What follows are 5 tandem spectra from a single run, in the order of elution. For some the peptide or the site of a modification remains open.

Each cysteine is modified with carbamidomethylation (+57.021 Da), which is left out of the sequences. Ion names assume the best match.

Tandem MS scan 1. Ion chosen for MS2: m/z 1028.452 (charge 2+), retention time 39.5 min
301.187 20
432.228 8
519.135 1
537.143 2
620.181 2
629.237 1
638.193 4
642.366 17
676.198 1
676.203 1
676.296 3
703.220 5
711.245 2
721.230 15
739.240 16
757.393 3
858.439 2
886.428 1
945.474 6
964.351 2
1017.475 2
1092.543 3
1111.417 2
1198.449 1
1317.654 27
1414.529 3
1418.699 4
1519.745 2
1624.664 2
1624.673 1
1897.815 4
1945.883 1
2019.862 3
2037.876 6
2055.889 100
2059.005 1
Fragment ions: no ion series assigned
Best match: unidentified

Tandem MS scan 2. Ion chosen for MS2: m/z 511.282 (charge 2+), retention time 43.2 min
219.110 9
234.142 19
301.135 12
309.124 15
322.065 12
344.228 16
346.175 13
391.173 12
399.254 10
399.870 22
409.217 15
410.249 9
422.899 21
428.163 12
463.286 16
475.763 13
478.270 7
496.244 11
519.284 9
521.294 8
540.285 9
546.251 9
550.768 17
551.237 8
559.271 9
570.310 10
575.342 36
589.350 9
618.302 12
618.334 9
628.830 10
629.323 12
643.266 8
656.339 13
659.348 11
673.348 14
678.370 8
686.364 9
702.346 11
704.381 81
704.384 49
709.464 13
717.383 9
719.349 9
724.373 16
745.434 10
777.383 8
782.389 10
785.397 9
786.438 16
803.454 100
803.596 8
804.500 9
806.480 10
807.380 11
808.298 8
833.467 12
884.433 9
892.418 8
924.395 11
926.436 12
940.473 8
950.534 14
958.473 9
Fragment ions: 219.110 = b2 | 234.142 = y2 | 475.763 = y8++ | 575.342 = y5 | 686.364 = y6-H2O | 704.384 = y6 | 803.454 = y7 | 950.534 = y8
Best match: AFVEN[Deamidated]LLSK - good, 95%
Theoretical neutral mass: 1020.5492 Da

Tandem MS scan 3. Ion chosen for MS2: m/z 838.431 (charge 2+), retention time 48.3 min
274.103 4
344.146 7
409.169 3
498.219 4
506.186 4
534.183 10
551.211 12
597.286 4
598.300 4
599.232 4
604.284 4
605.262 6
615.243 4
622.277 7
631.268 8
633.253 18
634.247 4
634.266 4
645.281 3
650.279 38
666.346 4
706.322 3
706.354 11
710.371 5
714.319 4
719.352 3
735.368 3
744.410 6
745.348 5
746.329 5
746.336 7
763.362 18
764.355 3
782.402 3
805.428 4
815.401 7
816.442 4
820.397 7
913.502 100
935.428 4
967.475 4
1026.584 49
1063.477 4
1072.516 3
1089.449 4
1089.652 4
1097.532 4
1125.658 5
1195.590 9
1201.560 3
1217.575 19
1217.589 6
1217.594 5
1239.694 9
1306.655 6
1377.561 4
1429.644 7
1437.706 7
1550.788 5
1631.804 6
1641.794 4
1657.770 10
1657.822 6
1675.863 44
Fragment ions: 274.103 = b3 | 498.219 = internal PAAQ[Deamidated]E | 534.183 = b5-NH3 | 551.211 = b5 | 597.286 = internal PAAQ[Deamidated]EV | 633.253 = b6-NH3 | 650.279 = b6 | 735.368 = a7 | 745.348 = b7-H2O | 746.336 = b7-NH3 | 763.362 = b7 | 816.442 = y8 | 913.502 = y9 | 1026.584 = y10 | 1125.658 = y11 | 1239.694 = y12 | 1675.863 = parent
Best match: TGDYNVLPAAQ[Deamidated]EVLGK - fair, 80%

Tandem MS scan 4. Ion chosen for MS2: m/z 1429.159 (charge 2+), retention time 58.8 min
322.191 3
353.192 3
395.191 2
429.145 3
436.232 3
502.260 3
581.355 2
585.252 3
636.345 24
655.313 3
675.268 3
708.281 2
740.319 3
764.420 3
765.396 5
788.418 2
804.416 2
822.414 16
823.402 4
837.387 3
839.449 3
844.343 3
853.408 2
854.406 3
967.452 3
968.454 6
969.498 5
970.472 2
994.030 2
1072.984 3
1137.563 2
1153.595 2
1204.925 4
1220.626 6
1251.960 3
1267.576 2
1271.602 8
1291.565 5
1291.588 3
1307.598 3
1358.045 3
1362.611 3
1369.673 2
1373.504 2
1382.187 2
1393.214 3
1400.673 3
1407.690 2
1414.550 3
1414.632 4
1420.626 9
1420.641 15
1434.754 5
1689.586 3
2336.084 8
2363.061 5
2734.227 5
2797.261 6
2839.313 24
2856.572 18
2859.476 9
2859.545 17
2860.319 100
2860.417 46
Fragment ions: 322.191 = y2 | 436.232 = y3 | 636.345 = y5 | 740.319 = b6 | 765.396 = y6 | 804.416 = y7-H2O | 822.414 = y7 | 853.408 = b7 | 967.452 = b8 | 1369.673 = y12 | 1420.641 = parent-NH3++
Best match: LYNEYGLNSQ[Deamidated]SSMVSDVFGESINFR - tentative, 40%; LYNEYGLNSQSSMVSDVFGESINFR with an M+1 precursor - speculative, 20%; LYNEYGLN[Deamidated]SQSSMVSDVFGESINFR - speculative, 15%

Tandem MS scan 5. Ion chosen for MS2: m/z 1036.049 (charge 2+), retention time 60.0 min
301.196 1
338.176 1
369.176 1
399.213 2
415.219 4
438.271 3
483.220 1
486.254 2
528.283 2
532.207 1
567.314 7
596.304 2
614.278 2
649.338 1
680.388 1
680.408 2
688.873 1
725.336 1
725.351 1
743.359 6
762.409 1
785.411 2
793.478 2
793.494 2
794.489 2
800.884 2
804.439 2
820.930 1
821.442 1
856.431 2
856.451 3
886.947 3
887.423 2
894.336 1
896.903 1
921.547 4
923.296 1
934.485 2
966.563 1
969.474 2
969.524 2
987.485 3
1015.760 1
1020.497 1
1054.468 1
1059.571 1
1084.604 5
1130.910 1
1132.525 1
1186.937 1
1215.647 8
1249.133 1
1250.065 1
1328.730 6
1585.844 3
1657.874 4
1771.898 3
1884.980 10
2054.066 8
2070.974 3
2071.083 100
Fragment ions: 415.219 = b4 | 438.271 = y3 | 486.254 = b5 | 567.314 = y4 | 596.304 = b6-H2O | 725.351 = b7-H2O | 743.359 = b7 | 793.478 = y6 | 856.451 = b8 | 921.547 = y7 | 934.485 = y15-NH3++ | 969.474 = b9-H2O | 987.485 = b9 | 1084.604 = y8 | 1132.525 = b10-H2O | 1215.647 = y9 | 1328.730 = y10 | 1585.844 = y12 | 1771.898 = y14 | 1884.980 = y15 | 2071.083 = parent
Best match: SVIDAQQ[Deamidated]LMYQLLEYKK - good, 90%; SVIDAQ[Deamidated]QLMYQLLEYKK - speculative, 10%
Too few site-determining ions to place the modification firmly.
Theoretical neutral mass: 2070.0707 Da

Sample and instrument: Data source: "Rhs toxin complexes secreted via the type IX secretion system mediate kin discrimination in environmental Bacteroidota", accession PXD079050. The sample was taken from Chryseobacterium nematophagum. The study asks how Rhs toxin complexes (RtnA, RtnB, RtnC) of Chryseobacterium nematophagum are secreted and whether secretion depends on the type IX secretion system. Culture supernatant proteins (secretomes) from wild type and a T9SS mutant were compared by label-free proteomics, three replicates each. Overnight culture supernatants were filtered and proteins precipitated with TCA, then digested with trypsin by FASP. Peptides were run by nanoLC on a C18 Aurora column coupled to a timsTOF HT in DDA-PASEF mode. Conditions of this sample: material: culture supernatant (secreted proteins); time: overnight culture; extract: TCA precipitation. The protein sample was treated with trypsin for digestion. MS instrument: timsTOF HT.